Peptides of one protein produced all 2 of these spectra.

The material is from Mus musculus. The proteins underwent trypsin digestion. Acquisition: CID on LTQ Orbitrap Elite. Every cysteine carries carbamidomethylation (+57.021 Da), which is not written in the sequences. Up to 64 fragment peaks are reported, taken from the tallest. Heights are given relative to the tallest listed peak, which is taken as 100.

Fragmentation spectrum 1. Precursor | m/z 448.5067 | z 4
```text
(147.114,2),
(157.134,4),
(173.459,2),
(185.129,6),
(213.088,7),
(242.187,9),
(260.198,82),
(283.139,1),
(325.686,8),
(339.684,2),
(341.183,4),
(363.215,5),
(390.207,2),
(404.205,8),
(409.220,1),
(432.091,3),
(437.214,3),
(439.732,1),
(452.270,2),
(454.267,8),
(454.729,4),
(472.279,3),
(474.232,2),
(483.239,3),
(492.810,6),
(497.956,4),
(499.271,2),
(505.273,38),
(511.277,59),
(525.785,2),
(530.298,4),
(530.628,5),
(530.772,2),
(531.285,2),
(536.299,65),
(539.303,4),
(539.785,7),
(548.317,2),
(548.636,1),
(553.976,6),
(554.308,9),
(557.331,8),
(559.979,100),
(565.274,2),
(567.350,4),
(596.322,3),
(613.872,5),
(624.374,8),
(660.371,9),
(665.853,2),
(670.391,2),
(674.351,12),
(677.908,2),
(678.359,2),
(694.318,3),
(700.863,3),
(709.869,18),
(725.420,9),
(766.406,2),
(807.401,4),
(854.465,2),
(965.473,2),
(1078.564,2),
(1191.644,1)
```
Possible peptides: {"IADHQIETGLLKPDLK": "99%"}
Peak identities: y1 (147.114), a2 (157.134), b2 (185.129), int. PD (213.088), y2-H2O (242.187), y2 (260.198), b5 2+ (283.139), b6 2+ (339.684), int. KPD (341.183), b7 2+ (404.205), a4 (409.220), b4 (437.214), y12 3+ (452.270), y4-H2O (454.267), b8 2+ (454.729), y4 (472.279), b9-H2O 2+ (474.232), b9 2+ (483.239), y9 2+ (492.810), y13 3+ (497.956), b14 3+ (511.277), b10-H2O 2+ (530.772), y14 3+ (536.299), b10 2+ (539.785), y10 2+ (557.331), y15 3+ (559.979), b5 (565.274), b11 2+ (596.322), y11 2+ (613.872), b12 2+ (660.371), y12 2+ (677.908), b6 (678.359), b14 2+ (766.406), b7 (807.401), b9 (965.473), b10 (1078.564), b11 (1191.644)

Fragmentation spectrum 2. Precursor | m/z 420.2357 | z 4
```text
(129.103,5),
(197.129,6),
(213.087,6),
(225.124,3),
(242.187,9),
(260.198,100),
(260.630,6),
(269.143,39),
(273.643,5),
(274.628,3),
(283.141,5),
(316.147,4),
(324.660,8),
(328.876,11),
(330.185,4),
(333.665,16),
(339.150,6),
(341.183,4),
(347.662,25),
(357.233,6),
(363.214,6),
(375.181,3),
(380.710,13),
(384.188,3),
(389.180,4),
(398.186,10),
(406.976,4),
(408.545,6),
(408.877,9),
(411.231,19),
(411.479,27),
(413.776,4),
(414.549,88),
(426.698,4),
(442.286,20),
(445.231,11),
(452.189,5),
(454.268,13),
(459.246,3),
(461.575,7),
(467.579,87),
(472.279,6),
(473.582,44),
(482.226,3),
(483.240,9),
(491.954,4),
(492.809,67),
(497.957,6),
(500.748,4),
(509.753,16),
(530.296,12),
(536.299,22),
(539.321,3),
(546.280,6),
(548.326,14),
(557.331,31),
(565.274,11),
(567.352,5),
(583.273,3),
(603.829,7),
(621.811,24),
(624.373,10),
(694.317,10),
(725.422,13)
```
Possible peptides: {"ADHQIETGLLKPDLK": "99%"}
Peak identities: y1-H2O (129.103), int. PD (213.087), y2-H2O (242.187), y2 (260.198), b5-NH3 2+ (274.628), b5 2+ (283.141), y9 3+ (328.876), b6-NH3 2+ (339.150), int. KPD (341.183), b6 2+ (347.662), y6 2+ (357.233), b7-H2O 2+ (389.180), b7 2+ (398.186), y7 2+ (413.776), b8 2+ (426.698), y8 2+ (442.286), b4 (452.189), y4-H2O (454.268), y4 (472.279), b13 3+ (473.582), b9 2+ (483.240), y9 2+ (492.809), y13 3+ (497.957), y14 3+ (536.299), y10-H2O 2+ (548.326), y10 2+ (557.331), b5 (565.274), b11 2+ (603.829), b6 (694.317)

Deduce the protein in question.
Electrogenic sodium bicarbonate cotransporter 1 (Slc4a4, O88343).

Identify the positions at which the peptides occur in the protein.
IADHQIETGLLKPDLK (186-201), ADHQIETGLLKPDLK (187-201).

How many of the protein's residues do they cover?
They cover 16 of 1079 residues (1%).